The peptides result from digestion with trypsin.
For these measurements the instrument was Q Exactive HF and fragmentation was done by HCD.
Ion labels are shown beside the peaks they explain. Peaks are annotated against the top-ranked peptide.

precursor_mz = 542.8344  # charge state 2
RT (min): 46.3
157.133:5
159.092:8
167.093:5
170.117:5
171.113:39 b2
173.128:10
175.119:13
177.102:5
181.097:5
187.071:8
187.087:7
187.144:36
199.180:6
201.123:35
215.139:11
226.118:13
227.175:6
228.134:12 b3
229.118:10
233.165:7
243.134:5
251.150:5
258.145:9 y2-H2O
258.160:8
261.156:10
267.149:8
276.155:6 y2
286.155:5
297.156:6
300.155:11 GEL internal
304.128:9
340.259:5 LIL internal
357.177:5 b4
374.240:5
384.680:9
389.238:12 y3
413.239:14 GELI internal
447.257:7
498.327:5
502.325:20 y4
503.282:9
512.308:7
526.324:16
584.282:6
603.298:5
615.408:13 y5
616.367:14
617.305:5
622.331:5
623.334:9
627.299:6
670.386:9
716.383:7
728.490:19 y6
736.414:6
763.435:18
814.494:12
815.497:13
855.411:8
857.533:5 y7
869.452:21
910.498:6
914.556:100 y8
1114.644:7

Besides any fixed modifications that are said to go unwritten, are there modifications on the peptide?
No, nothing to report.

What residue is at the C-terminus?
It is lysine (K).

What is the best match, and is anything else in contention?
AVGELILIEK - 0.99